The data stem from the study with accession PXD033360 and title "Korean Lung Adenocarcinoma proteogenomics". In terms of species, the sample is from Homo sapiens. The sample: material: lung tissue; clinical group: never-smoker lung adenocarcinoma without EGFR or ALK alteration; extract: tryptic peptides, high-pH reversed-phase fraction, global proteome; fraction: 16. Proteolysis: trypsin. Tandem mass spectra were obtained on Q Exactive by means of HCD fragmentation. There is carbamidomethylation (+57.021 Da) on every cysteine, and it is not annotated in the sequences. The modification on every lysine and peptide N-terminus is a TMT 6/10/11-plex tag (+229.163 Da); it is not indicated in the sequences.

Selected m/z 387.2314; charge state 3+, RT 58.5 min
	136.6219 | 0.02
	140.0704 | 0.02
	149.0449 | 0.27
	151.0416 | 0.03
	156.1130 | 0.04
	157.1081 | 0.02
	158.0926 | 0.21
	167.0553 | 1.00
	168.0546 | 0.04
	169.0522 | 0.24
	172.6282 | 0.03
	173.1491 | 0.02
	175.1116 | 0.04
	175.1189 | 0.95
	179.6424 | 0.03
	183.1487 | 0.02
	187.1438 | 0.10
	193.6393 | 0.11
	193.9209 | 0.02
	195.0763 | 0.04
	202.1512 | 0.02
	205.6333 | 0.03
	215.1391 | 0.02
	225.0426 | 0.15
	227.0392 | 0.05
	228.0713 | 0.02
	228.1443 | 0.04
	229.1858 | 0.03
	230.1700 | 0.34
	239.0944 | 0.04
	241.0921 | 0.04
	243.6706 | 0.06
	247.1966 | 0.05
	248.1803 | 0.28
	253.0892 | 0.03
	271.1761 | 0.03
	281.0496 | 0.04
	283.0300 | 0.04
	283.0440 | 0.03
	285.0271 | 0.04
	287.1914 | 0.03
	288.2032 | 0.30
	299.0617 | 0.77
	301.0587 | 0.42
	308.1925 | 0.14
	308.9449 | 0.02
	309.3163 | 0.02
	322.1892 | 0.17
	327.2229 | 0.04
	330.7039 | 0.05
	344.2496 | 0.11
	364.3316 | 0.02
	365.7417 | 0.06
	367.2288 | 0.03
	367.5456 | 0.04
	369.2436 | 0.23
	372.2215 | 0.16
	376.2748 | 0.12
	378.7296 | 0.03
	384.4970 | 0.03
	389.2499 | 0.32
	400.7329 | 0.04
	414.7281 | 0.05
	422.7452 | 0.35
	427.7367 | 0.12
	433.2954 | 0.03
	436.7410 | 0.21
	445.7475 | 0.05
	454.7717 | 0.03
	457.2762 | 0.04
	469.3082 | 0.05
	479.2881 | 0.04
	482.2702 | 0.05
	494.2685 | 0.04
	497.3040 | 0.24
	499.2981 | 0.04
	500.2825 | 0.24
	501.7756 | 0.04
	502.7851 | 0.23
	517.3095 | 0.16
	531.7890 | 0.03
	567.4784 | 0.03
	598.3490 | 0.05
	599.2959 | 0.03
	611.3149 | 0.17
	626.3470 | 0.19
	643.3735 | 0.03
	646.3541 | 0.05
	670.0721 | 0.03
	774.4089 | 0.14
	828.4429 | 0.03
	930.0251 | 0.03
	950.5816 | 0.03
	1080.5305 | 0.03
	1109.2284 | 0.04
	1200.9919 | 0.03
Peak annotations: y1 +R (175.1189), y2 +L (288.2032), y3 +T (389.2499), y4 +Q (517.3095), y5 +E (646.3541), y6 +Q (774.4089), b1++ +R (193.6393), b3 +QE (643.3735), b3++ (322.1892), b5++ +QT (436.7410), y1-H2O (157.1081), y1-NH3 (158.0926), y2-NH3 (271.1761), y3-NH3 (372.2215), y4-H2O (499.2981), y4-NH3 (500.2825), b2-NH3 (497.3040), b3-NH3 (626.3470), b5-H2O++ (427.7367), intact tag (230.1700)
Assignment: RQEQTLR (99%)
Molecular formula: C45[13C]4H87N16[15N]O15
Calculated mass: 1158.6672 Da
Mass error: +4.4 ppm
Intensity explained: 38%
Protein match: Epiplakin (EPPK1, P58107)
Order not shown by the fragments: none